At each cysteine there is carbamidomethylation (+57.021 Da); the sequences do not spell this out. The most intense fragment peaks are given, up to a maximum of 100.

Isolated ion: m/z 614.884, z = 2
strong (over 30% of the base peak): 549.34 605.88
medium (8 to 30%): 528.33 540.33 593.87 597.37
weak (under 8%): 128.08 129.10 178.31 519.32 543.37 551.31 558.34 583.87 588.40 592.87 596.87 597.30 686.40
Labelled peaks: 543.37 is y4 | 686.40 is b6 | 549.34 is b9^2 | 540.33 is b9-18^2 | 605.88 is parent-18^2
Candidates, best first: {"KRTGKDRVRL": "60%"}

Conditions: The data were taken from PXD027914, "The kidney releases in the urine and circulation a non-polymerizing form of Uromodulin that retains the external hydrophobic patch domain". Sample: Homo sapiens. Proteins were cut into peptides with chymotrypsin. The fragmentation method was HCD.